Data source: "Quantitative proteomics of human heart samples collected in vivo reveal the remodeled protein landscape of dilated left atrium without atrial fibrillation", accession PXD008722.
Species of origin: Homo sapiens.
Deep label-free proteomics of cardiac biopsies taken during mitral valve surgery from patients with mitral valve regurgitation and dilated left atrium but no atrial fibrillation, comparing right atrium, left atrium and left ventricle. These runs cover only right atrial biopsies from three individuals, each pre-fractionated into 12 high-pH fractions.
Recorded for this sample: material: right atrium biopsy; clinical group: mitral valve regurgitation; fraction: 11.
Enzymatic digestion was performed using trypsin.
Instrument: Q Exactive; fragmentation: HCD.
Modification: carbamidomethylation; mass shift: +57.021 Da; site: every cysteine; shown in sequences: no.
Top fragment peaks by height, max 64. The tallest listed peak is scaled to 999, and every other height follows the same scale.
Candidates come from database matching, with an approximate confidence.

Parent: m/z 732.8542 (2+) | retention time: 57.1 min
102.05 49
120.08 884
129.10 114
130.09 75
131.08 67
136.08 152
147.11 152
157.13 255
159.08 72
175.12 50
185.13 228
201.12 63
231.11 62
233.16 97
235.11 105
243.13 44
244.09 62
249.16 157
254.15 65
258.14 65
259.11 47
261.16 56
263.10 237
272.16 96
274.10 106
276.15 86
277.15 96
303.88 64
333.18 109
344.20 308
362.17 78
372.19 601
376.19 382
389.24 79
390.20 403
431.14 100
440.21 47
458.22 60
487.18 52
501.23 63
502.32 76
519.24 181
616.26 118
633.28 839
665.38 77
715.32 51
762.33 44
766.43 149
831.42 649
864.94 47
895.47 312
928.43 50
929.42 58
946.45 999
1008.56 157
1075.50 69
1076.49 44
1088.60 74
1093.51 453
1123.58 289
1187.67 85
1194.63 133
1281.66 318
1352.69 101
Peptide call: [-17.0265]-QFIFDVVNEGGEK
Certainty: high, 99%
Lower-ranked matches: none close
Modified residues: cyclisation to pyroglutamate on the N-terminus
Formula: C67H97N15O22
Theoretical neutral mass: 1463.6933 Da
Cleavages seen: 10 of 12
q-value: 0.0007
Measured neutral mass: 1463.694 Da
Stretches of unproven order: Q1-F2
What each peak is: 102.05 imm. E | 120.08 imm. F | 129.10 y1-H2O | 130.09 y1-NH3 | 147.11 y1 | 231.11 a2 | 233.16 int. FI-CO | 235.11 int. FD-CO | 244.09 int. NE | 258.14 y2-H2O | 259.11 b2 | 261.16 int. FI | 263.10 int. FD | 276.15 y2 | 333.18 y3 | 344.20 a3 | 362.17 int. FDV | 372.19 b3 | 376.19 int. IFD | 390.20 y4 | 501.23 y5-H2O | 519.24 y5 | 616.26 y6-NH3 | 633.28 y6 | 715.32 y7-NH3 | 831.42 y8 | 928.43 y9-H2O | 946.45 y9 | 1075.50 b9 | 1076.49 y10-NH3 | 1093.51 y10
Another precursor seems to contribute: LASADIETYLLEK, charge 2, m/z 733.39; its peaks: 185.13 b2 | 272.16 b3 | 389.24 y3 | 458.22 b5 | 502.32 y4 | 665.38 y5 | 766.43 y6 | 895.47 y7 | 1008.56 y8 | 1123.58 y9 | 1194.63 y10 | 1281.66 y11 | 1352.69 y12